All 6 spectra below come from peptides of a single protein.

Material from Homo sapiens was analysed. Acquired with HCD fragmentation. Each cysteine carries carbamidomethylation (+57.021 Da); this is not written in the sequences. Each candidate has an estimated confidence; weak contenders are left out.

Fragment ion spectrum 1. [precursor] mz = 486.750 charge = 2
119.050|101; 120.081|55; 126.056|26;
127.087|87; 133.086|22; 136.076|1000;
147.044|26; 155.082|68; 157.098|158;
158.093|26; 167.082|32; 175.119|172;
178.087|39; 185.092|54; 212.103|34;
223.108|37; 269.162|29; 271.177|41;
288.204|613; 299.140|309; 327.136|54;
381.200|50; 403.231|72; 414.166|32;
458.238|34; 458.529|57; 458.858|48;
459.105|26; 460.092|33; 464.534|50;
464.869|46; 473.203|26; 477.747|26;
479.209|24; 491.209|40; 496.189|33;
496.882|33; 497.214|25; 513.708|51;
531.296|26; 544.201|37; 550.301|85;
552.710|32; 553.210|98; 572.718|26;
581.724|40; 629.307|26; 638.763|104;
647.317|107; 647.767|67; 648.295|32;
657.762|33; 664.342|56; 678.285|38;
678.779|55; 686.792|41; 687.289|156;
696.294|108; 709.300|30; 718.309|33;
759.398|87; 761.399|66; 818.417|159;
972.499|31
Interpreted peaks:
175.119: y(1) +R
288.204: y(2) +L
403.231: y(3) +D
550.301: y(4) +F
664.342: y(5) +N
761.399: y(6) +P
381.200: y(6)(2+)
818.417: y(7) +G
458.238: y(8)(2+) +P
155.082: b(2) +GP
212.103: b(3) +G
158.093: y(1)-17
271.177: y(2)-17
647.317: y(5)-17
127.087: a(2)
477.747: precursor-18(2+)
120.081: imm F
Best match: GPGPNFDLR, almost certain

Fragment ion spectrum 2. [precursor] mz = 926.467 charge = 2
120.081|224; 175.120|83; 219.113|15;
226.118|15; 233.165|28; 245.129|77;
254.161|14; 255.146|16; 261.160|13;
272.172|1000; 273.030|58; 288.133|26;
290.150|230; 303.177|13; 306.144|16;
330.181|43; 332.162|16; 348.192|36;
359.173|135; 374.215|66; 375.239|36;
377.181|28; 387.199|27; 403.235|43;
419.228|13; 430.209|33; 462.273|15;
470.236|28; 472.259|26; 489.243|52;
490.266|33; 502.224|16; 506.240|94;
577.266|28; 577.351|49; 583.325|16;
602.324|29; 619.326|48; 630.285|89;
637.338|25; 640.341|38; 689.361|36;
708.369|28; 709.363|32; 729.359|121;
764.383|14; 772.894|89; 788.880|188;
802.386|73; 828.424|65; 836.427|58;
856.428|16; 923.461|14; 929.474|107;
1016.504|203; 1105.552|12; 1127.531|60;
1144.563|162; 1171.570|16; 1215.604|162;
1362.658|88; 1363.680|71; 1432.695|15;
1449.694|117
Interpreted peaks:
175.120: y(1) +R
272.172: y(2) +P
387.199: y(3) +D
502.224: y(4) +D
630.285: y(5) +Q
729.359: y(6) +V
828.424: y(7) +V
929.474: y(8) +T
1016.504: y(9) +S
1144.563: y(10) +Q
1215.604: y(11) +A
1362.658: y(12) +F
1449.694: y(13) +S
290.150: b(3) +AAF
403.235: b(4) +L
490.266: b(5) +S
637.338: b(6) +F
708.369: b(7) +A
836.427: b(8) +Q
923.461: b(9) +S
254.161: y(2)-18
255.146: y(2)-17
1127.531: y(10)-17
1432.695: y(13)-17
772.894: y(14)-18(2+)
472.259: b(5)-18
619.326: b(6)-18
1105.552: b(11)-18
375.239: a(4)
462.273: a(5)
219.113: internal-AF
233.165: internal-FL-28
261.160: internal-FL
288.133: internal-SFA-18
306.144: internal-SFA
330.181: internal-FLS-18
348.192: internal-FLS
419.228: internal-AFLS
120.081: imm F
Best match: AAFLSFAQSTVVQDDPR, almost certain

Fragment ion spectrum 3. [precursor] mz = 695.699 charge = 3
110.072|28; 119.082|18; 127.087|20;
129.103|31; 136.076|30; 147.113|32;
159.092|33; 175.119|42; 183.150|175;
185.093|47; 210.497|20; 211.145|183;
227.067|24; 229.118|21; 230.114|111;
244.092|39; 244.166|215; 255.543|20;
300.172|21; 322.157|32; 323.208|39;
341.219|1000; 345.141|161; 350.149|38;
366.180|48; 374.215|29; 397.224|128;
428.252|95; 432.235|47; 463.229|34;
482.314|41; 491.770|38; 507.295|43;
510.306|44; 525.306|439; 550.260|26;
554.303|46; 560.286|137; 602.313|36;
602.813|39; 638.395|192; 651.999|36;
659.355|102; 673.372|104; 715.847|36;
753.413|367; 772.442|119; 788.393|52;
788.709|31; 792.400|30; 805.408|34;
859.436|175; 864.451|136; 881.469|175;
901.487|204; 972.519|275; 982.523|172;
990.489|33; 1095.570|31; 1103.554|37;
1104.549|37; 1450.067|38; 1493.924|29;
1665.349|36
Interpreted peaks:
147.113: y(1) +K
244.166: y(2) +P
341.219: y(3) +P
428.252: y(4) +S
525.306: y(5) +P
638.395: y(6) +L
753.413: y(7) +D
881.469: y(8) +Q
982.523: y(9) +T
491.770: y(9)(2+)
788.393: y(14)(2+)
211.145: b(2) +LP
510.306: b(4) +IW
673.372: b(5) +Y
772.442: b(6) +V
901.487: b(7) +E
972.519: b(8) +A
1103.554: b(9) +M
129.103: y(1)-18
323.208: y(3)-18
507.295: y(5)-18
864.451: y(8)-17
432.235: y(8)-18(2+)
183.150: a(2)
482.314: a(4)
185.093: internal-PS
229.118: internal-VE
230.114: internal-TQ
244.092: internal-QD
300.172: internal-IW
322.157: internal-WY-28
345.141: internal-TQD
350.149: internal-WY
397.224: internal-PIW
560.286: internal-PIWY
659.355: internal-PIWYV
136.076: imm Y
159.092: imm W
1104.549: b(9) isotope
Best match: LPIWYVEAMTQDLPSPPK, almost certain

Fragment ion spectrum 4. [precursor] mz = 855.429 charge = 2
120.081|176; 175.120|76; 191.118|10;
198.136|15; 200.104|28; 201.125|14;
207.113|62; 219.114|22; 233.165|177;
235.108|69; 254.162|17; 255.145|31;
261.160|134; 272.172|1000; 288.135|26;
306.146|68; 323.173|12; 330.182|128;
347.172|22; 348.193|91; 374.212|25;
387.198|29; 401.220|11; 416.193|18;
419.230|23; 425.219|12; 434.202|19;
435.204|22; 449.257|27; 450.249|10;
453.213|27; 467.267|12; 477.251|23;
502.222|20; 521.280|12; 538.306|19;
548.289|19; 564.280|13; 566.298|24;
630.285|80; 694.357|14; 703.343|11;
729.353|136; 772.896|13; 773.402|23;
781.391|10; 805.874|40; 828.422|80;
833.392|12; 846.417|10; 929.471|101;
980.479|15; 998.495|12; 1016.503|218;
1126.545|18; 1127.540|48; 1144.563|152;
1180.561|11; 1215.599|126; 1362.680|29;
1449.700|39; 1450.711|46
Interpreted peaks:
175.120: y(1) +R
272.172: y(2) +P
387.198: y(3) +D
502.222: y(4) +D
630.285: y(5) +Q
729.353: y(6) +V
828.422: y(7) +V
929.471: y(8) +T
1016.503: y(9) +S
1144.563: y(10) +Q
1215.599: y(11) +A
1362.680: y(12) +F
1449.700: y(13) +S
261.160: b(2) +FL
348.193: b(3) +S
566.298: b(5) +FA
694.357: b(6) +Q
781.391: b(7) +S
254.162: y(2)-18
255.145: y(2)-17
998.495: y(9)-18
1126.545: y(10)-18
1127.540: y(10)-17
772.896: y(14)-18(2+)
330.182: b(3)-18
477.251: b(4)-18
548.289: b(5)-18
233.165: a(2)
538.306: a(5)
191.118: internal-FA-28
200.104: internal-AQ
201.125: internal-LS
207.113: internal-SF-28
219.114: internal-FA
235.108: internal-SF
288.135: internal-SFA-18
306.146: internal-SFA
347.172: internal-FAQ
419.230: internal-LSFA
434.202: internal-SFAQ
120.081: imm F
773.402: y(14)-18(2+) isotope
1450.711: y(13) isotope
Best match: FLSFAQSTVVQDDPR, almost certain

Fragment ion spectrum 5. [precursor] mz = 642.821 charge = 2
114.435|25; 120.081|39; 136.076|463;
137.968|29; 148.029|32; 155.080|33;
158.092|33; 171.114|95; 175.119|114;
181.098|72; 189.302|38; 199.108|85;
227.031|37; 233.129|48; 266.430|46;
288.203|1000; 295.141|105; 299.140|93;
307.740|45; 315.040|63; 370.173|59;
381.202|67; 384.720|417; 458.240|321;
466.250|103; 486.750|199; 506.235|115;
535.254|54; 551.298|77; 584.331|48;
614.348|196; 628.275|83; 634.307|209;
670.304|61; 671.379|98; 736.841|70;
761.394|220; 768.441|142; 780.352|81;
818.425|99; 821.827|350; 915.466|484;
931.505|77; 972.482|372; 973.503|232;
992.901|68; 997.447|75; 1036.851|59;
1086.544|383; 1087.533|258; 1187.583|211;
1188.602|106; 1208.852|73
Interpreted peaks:
175.119: y(1) +R
288.203: y(2) +L
761.394: y(6)
381.202: y(6)(2+)
818.425: y(7) +G
915.466: y(8) +P
458.240: y(8)(2+)
972.482: y(9) +G
486.750: y(9)(2+)
1086.544: y(10) +N
1187.583: y(11) +T
199.108: b(2) +PT
370.173: b(4) +NG
997.447: b(10)
158.092: y(1)-17
535.254: y(10)-17(2+)
181.098: b(2)-18
295.141: b(3)-18
506.235: b(6)-18
171.114: a(2)
634.307: precursor-17(2+)
155.080: internal-GP
628.275: internal-PGPNFD
120.081: imm F
Best match: PTNGPGPNFDLR, almost certain

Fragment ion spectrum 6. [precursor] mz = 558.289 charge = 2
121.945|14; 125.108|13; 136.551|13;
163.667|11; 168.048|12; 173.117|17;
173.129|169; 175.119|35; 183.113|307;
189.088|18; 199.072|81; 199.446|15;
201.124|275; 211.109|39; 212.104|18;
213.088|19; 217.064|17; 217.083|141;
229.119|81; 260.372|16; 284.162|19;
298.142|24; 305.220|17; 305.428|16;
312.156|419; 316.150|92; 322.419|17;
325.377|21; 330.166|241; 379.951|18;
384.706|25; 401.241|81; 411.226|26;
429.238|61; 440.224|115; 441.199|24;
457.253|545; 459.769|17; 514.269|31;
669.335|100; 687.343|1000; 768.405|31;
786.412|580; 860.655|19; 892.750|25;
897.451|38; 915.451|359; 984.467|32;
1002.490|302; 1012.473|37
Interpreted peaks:
175.119: y(1) +R
457.253: y(4) +PNA
687.343: y(6) +ET
786.412: y(7) +V
915.451: y(8) +E
1002.490: y(9) +S
201.124: b(2) +LS
330.166: b(3) +E
429.238: b(4) +V
440.224: y(4)-17
669.335: y(6)-18
768.405: y(7)-18
384.706: y(7)-18(2+)
897.451: y(8)-18
984.467: y(9)-18
183.113: b(2)-18
312.156: b(3)-18
411.226: b(4)-18
173.129: a(2)
401.241: a(4)
189.088: internal-SE-28
199.072: internal-SE-18
211.109: internal-EV-18
212.104: internal-PN
217.083: internal-SE
229.119: internal-EV
298.142: internal-SEV-18
316.150: internal-SEV
Best match: LSEVETPNAR, almost certain

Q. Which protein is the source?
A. Decapping and exoribonuclease protein (DXO, O77932).

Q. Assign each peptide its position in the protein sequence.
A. PTNGPGPNFDLR (74-85), GPGPNFDLR (77-85), LSEVETPNAR (162-171), AAFLSFAQSTVVQDDPR (332-348), FLSFAQSTVVQDDPR (334-348), LPIWYVEAMTQDLPSPPK (374-391).

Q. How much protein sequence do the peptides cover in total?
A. 14%, that is 57 of 396 residues.